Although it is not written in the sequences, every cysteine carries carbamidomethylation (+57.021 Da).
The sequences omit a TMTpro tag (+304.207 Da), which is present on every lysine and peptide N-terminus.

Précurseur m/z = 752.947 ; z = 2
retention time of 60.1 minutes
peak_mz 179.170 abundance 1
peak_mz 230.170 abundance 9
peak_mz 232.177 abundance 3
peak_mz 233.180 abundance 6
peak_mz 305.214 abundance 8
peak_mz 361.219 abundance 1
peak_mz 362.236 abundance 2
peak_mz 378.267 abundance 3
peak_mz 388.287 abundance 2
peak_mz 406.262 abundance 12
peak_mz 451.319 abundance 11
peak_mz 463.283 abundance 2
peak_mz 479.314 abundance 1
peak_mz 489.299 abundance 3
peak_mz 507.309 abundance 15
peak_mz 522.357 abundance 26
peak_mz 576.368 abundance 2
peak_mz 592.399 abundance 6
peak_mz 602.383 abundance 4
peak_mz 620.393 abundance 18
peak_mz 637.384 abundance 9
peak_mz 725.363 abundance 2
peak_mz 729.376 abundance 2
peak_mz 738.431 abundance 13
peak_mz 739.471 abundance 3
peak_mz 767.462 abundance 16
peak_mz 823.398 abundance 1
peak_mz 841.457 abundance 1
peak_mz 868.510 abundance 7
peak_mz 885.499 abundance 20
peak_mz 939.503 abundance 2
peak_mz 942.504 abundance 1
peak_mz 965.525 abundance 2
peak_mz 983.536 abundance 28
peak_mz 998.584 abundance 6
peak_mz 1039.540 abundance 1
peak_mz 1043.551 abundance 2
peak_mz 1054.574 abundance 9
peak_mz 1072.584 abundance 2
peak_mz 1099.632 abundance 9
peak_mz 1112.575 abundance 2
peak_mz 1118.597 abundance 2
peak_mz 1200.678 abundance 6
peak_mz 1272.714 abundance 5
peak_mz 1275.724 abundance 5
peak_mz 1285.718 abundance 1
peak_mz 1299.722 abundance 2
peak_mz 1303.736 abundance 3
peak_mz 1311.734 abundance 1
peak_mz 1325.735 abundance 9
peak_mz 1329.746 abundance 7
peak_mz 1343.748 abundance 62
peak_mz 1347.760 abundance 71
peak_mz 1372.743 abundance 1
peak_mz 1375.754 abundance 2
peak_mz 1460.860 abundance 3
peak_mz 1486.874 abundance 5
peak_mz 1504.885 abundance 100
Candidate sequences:
#1 TTIFTDAK, probability 99%
Matched intensity: 59%
Backbone bonds with an ion: 7 of 7
Measured neutral mass: 1503.879 Da
Marked peaks:
peak_mz 179.170 abundance 1 assignment none
peak_mz 230.170 abundance 9 assignment none
peak_mz 232.177 abundance 3 assignment none
peak_mz 233.180 abundance 6 assignment none
peak_mz 305.214 abundance 8 assignment tag ion
peak_mz 361.219 abundance 1 assignment none
peak_mz 362.236 abundance 2 assignment none
peak_mz 378.267 abundance 3 assignment a1
peak_mz 388.287 abundance 2 assignment none
peak_mz 406.262 abundance 12 assignment b1
peak_mz 451.319 abundance 11 assignment y1
peak_mz 463.283 abundance 2 assignment none
peak_mz 479.314 abundance 1 assignment a2
peak_mz 489.299 abundance 3 assignment b2-H2O
peak_mz 507.309 abundance 15 assignment b2
peak_mz 522.357 abundance 26 assignment y2
peak_mz 576.368 abundance 2 assignment none
peak_mz 592.399 abundance 6 assignment a3
peak_mz 602.383 abundance 4 assignment b3-H2O
peak_mz 620.393 abundance 18 assignment b3
peak_mz 637.384 abundance 9 assignment y3
peak_mz 725.363 abundance 2 assignment none
peak_mz 729.376 abundance 2 assignment none
peak_mz 738.431 abundance 13 assignment y4
peak_mz 739.471 abundance 3 assignment a4
peak_mz 767.462 abundance 16 assignment b4
peak_mz 823.398 abundance 1 assignment none
peak_mz 841.457 abundance 1 assignment none
peak_mz 868.510 abundance 7 assignment b5
peak_mz 885.499 abundance 20 assignment y5
peak_mz 939.503 abundance 2 assignment none
peak_mz 942.504 abundance 1 assignment none
peak_mz 965.525 abundance 2 assignment b6-H2O
peak_mz 983.536 abundance 28 assignment b6
peak_mz 998.584 abundance 6 assignment y6
peak_mz 1039.540 abundance 1 assignment none
peak_mz 1043.551 abundance 2 assignment none
peak_mz 1054.574 abundance 9 assignment b7
peak_mz 1072.584 abundance 2 assignment none
peak_mz 1099.632 abundance 9 assignment y7
peak_mz 1112.575 abundance 2 assignment none
peak_mz 1118.597 abundance 2 assignment none
peak_mz 1200.678 abundance 6 assignment none
peak_mz 1272.714 abundance 5 assignment none
peak_mz 1275.724 abundance 5 assignment none
peak_mz 1285.718 abundance 1 assignment none
peak_mz 1299.722 abundance 2 assignment none
peak_mz 1303.736 abundance 3 assignment none
peak_mz 1311.734 abundance 1 assignment none
peak_mz 1325.735 abundance 9 assignment none
peak_mz 1329.746 abundance 7 assignment none
peak_mz 1343.748 abundance 62 assignment none
peak_mz 1347.760 abundance 71 assignment none
peak_mz 1372.743 abundance 1 assignment none
peak_mz 1375.754 abundance 2 assignment none
peak_mz 1460.860 abundance 3 assignment none
peak_mz 1486.874 abundance 5 assignment none
peak_mz 1504.885 abundance 100 assignment parent

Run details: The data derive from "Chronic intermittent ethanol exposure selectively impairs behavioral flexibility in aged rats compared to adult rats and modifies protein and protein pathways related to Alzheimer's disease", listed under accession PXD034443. The material is from Rattus norvegicus. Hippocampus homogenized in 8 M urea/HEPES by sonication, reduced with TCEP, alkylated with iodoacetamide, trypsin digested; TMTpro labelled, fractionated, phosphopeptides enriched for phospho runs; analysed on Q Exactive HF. Proteolytic enzyme: trypsin. Acquisition was done on Q Exactive HF.